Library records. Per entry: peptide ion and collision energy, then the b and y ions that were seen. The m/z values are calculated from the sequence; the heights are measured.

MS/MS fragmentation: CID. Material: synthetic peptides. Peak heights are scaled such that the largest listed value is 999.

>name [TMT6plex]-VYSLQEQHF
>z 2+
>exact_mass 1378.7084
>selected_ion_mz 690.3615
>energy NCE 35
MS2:
[303.1452, 280] "y2"
[329.2386, 70] "b1"
[431.2037, 40] "y3"
[444.7141, 20] "y7(2+)"
[492.3019, 80] "b2"
[526.2458, 10] "y8(2+)"
[560.2463, 70] "y4"
[579.3340, 140] "b3"
[607.8220, 959] "b8(2+)"
[692.4180, 30] "b4"
[801.3890, 30] "y6"
[820.4766, 310] "b5"
[888.4210, 40] "y7"
[949.5192, 450] "b6"
[1051.4844, 110] "y8"
[1077.5778, 999] "b7"

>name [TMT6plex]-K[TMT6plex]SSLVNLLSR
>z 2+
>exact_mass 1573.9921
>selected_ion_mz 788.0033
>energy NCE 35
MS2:
[262.1510, 20] "y2"
[375.2350, 20] "y3"
[487.3260, 170] "b5(2+)"
[488.3191, 100] "y4"
[544.3474, 999] "b6(2+)"
[587.4281, 440] "b1"
[600.8895, 759] "b7(2+)"
[602.3621, 90] "y5"
[657.4315, 450] "b8(2+)"
[674.4601, 150] "b2"
[700.9475, 310] "b9(2+)"
[701.4304, 240] "y6"
[761.4922, 370] "b3"
[814.5145, 60] "y7"
[874.5762, 160] "b4"
[901.5466, 60] "y8"
[973.6447, 90] "b5"
[988.5786, 300] "y9"
[1087.6876, 170] "b6"
[1200.7716, 250] "b7"
[1313.8557, 140] "b8"
[1400.8877, 250] "b9"

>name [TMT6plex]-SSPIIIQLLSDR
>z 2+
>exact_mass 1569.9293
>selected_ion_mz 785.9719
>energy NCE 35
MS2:
[290.1459, 10] "y2"
[317.2022, 220] "b1"
[377.1779, 110] "y3"
[404.2343, 400] "b2"
[490.2620, 100] "y4"
[501.2870, 20] "b3"
[603.3461, 130] "y5"
[614.3711, 440] "b4"
[627.8745, 80] "y11(2+)"
[727.4551, 809] "b5"
[731.4046, 180] "y6"
[840.5392, 370] "b6"
[844.4887, 320] "y7"
[957.5728, 250] "y8"
[968.5978, 320] "b7"
[1070.6569, 60] "y9"
[1081.6819, 260] "b8"
[1167.7096, 999] "y10"
[1194.7659, 210] "b9"
[1254.7416, 400] "y11"
[1281.7980, 30] "b10"
[1396.8250, 709] "b11"

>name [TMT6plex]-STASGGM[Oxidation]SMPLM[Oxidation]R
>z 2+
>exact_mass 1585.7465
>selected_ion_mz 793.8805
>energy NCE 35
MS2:
[317.2022, 80] "b1"
[418.2499, 333] "b2"
[435.2384, 27] "y3"
[449.2032, 146] "y7(2+)"
[477.7139, 27] "y8(2+)"
[489.2870, 213] "b3"
[506.2246, 53] "y9(2+)"
[532.2912, 400] "y4"
[549.7407, 53] "y10(2+)"
[576.3190, 253] "b4"
[585.2592, 173] "y11(2+)"
[633.3405, 186] "b5"
[635.7831, 133] "y12(2+)"
[663.3317, 173] "y5"
[690.3620, 173] "b6"
[750.3637, 999] "y6"
[837.3974, 160] "b7"
[897.3991, 80] "y7"
[924.4294, 146] "b8"
[954.4205, 93] "y8"
[1011.4420, 67] "y9"
[1055.4698, 719] "b9"
[1098.4740, 160] "y10"
[1152.5227, 80] "b10"
[1169.5111, 67] "y11"
[1265.6067, 107] "b11"
[1270.5588, 80] "y12"
[1412.6421, 173] "b12"

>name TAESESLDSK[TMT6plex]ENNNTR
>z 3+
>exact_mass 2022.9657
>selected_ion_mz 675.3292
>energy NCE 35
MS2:
[276.1666, 30] "y2"
[302.1347, 80] "b3"
[389.1667, 40] "b4"
[390.2096, 60] "y3"
[504.2525, 130] "y4"
[518.2093, 90] "b5"
[552.8016, 110] "y7(2+)"
[596.3176, 420] "y8(2+)"
[605.2413, 30] "b6"
[618.2954, 440] "y5"
[639.3248, 220] "b10(2+)"
[653.8311, 410] "y9(2+)"
[703.8461, 60] "b11(2+)"
[710.3731, 200] "y10(2+)"
[718.3254, 50] "b7"
[747.3380, 340] "y6"
[753.8891, 609] "y11(2+)"
[760.8675, 40] "b12(2+)"
[817.8890, 30] "b13(2+)"
[818.4104, 330] "y12(2+)"
[833.3523, 100] "b8"
[861.9265, 879] "y13(2+)"
[874.9105, 30] "b14(2+)"
[920.3843, 20] "b9"
[925.4343, 80] "b15(2+)"
[926.4478, 999] "y14(2+)"
[961.9663, 20] "y15(2+)"
[1104.5959, 10] "y7"

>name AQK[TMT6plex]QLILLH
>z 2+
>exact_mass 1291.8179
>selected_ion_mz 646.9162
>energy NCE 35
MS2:
[269.1608, 130] "y2"
[343.2133, 20] "b4(2+)"
[382.2449, 60] "y3"
[399.7554, 20] "b5(2+)"
[456.2974, 170] "b6(2+)"
[495.3289, 30] "y4"
[512.8395, 579] "b7(2+)"
[547.3684, 20] "y7(2+)"
[557.3608, 20] "b3"
[569.3815, 699] "b8(2+)"
[608.4130, 70] "y5"
[611.3976, 10] "y8(2+)"
[685.4194, 90] "b4"
[736.4716, 10] "y6"
[798.5035, 60] "b5"
[911.5876, 180] "b6"
[1024.6716, 430] "b7"
[1137.7557, 999] "b8"

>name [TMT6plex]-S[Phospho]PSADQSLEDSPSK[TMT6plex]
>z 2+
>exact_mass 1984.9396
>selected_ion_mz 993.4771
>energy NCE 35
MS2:
[376.2757, 80] "y1"
[397.1686, 190] "b1"
[463.3078, 30] "y2"
[560.3605, 210] "y3"
[647.3926, 999] "y4"
[652.2905, 20] "b4"
[762.4195, 130] "y5"
[767.3174, 420] "b5"
[795.3964, 20] "y13(2+)"
[891.4621, 110] "y6"
[895.3760, 220] "b6"
[1004.5461, 50] "y7"
[1091.5781, 90] "y8"
[1095.4921, 20] "b8"
[1219.6367, 290] "y9"
[1224.5347, 80] "b9"
[1334.6637, 90] "y10"
[1339.5616, 480] "b10"
[1405.7008, 60] "y11"
[1426.5936, 40] "b11"
[1492.7328, 10] "y12"
[1589.7856, 430] "y13"

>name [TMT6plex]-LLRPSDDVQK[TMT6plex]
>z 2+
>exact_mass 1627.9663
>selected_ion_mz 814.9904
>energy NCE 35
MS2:
[343.2543, 60] "b1"
[376.2757, 260] "y1"
[456.3383, 70] "b2"
[504.3343, 100] "y2"
[513.7927, 40] "b7(2+)"
[587.3249, 20] "y8(2+)"
[603.4027, 889] "y3"
[612.4395, 200] "b3"
[627.3562, 40] "b9(2+)"
[643.8669, 60] "y9(2+)"
[709.4922, 20] "b4"
[718.4297, 969] "y4"
[796.5242, 160] "b5"
[833.4566, 30] "y5"
[911.5512, 999] "b6"
[920.4886, 20] "y6"
[1017.5414, 350] "y7"
[1026.5781, 879] "b7"
[1125.6465, 60] "b8"
[1173.6425, 30] "y8"
[1253.7051, 120] "b9"
[1286.7266, 20] "y9"

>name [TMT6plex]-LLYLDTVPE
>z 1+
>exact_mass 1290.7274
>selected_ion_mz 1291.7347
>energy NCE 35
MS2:
[456.3383, 20] "b2"
[619.4017, 40] "b3"
[732.4857, 50] "b4"
[847.5127, 190] "b5"
[948.5604, 240] "b6"
[949.4877, 10] "y8"
[1047.6288, 999] "b7"
[1144.6815, 20] "b8"

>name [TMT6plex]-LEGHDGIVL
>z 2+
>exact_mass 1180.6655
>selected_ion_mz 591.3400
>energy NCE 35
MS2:
[231.1703, 20] "y2"
[333.6923, 10] "b4(2+)"
[391.2057, 60] "b5(2+)"
[419.7165, 260] "b6(2+)"
[420.2165, 200] "y8(2+)"
[472.2969, 20] "b2"
[476.2585, 699] "b7(2+)"
[516.3028, 20] "y5"
[525.7927, 999] "b8(2+)"
[666.3773, 50] "b4"
[781.4042, 30] "b5"
[838.4257, 10] "b6"
[839.4258, 10] "y8"
[951.5097, 50] "b7"

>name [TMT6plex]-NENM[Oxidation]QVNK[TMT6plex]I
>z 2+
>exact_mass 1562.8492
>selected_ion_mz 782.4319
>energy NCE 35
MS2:
[344.2131, 163] "b1"
[473.2557, 565] "b2"
[489.3598, 195] "y2"
[587.2986, 304] "b3"
[603.4027, 532] "y3"
[702.4711, 423] "y4"
[716.8846, 999] "b8(2+)"
[734.3340, 206] "b4"
[830.5297, 228] "y5"
[862.3926, 141] "b5"
[961.4611, 304] "b6"
[977.5651, 98] "y6"
[1075.5040, 119] "b7"
[1091.6080, 358] "y7"
[1220.6506, 98] "y8"